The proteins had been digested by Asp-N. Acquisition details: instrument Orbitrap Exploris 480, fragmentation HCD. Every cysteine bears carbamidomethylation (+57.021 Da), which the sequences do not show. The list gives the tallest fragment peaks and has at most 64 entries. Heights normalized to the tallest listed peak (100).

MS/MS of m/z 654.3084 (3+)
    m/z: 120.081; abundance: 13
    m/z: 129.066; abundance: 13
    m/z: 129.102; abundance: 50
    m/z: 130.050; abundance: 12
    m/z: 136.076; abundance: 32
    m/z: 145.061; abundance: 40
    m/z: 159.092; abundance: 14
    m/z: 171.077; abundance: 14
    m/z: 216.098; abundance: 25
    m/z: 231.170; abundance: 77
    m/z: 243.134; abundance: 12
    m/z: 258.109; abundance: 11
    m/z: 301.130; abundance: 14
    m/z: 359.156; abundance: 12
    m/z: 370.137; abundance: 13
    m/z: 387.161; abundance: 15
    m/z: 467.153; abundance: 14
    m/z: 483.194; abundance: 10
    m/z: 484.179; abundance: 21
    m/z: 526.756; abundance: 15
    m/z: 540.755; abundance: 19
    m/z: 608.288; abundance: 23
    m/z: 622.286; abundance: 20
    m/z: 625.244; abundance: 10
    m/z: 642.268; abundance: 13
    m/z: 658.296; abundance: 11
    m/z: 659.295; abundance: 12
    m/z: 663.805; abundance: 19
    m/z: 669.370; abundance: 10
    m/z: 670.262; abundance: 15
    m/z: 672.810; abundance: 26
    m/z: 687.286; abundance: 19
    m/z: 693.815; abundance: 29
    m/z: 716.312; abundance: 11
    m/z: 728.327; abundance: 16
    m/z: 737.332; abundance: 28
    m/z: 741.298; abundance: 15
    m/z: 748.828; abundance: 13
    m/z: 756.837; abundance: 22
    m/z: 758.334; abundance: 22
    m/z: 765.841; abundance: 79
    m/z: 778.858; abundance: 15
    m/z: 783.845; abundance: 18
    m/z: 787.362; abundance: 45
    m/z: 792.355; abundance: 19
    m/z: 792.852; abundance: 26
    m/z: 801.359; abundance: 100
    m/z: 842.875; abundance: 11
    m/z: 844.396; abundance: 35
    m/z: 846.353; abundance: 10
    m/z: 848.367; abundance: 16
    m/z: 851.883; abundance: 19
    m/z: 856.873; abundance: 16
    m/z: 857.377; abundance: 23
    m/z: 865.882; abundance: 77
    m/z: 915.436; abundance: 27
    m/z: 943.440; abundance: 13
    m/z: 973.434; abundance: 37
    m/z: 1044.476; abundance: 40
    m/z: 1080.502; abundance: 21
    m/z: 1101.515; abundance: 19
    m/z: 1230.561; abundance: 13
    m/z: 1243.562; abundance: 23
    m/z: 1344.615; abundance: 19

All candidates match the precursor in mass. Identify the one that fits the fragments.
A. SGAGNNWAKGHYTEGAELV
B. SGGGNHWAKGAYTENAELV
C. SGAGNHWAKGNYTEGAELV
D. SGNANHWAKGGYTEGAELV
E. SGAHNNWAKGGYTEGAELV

Option A. The number of matched b and y ions is 16 for A, 5 for B, 14 for C, 12 for D and 13 for E.

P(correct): 99%
Fragment assignments:
y2: 231.17
b2: 145.06
b3: 216.10
b5: 387.16
b7: 687.29
b10: 943.44
b11: 1080.50
b11 2+: 540.76
b12: 1243.56
b12 2+: 622.29
b13: 1344.62
b13 2+: 672.81
b14 2+: 737.33
b15 2+: 765.84
b16 2+: 801.36
b17 2+: 865.88
b5-NH3: 370.14
b6-H2O: 483.19
b6-NH3: 484.18
b7-NH3: 670.26
b8-NH3: 741.30
b13-H2O 2+: 663.81
b14-H2O 2+: 728.33
b15-H2O 2+: 756.84
b16-H2O 2+: 792.36
b16-NH3 2+: 792.85
b17-H2O 2+: 856.87
a7: 659.30
GA internal: 129.07
EL internal: 243.13
EGA internal: 258.11
NW internal: 301.13
TEGA internal: 359.16
imm Y: 136.08
imm W: 159.09
b17-H2O 2+ iso1: 857.38